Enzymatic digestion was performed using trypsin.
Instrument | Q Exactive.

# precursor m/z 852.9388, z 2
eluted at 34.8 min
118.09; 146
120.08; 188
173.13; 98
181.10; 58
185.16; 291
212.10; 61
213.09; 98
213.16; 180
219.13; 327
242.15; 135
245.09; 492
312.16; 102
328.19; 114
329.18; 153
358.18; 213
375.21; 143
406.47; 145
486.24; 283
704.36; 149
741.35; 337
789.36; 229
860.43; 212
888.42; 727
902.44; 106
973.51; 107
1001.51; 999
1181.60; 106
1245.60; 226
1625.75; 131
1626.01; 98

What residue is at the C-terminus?
Valine, symbol V.

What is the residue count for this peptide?
Residue count: 14.

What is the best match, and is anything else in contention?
{"VLDFEHFLPM(+15.99)LQTV": "90%", "VLDFEHFLP(+15.99)MLQTV": "5%"}

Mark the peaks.
y1 (118.09) | immonium F (120.08) | a2 (185.16) | b2 (213.16) | y2 (219.13) | internal-LQ (242.15) | internal-PM(+15.99) (245.09) | b3 (328.19) | y3-H2O (329.18) | internal-LPM(+15.99) (358.18) | internal-PM(+15.99)LQ (486.24) | y6 (704.36) | b6 (741.35) | a7 (860.43) | b7 (888.42) | a8 (973.51) | b8 (1001.51) | b10-CH4SO (1181.60) | b10 (1245.60)

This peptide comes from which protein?
Myosin light polypeptide 6 (MYL6, P60660), residues 64 to 77.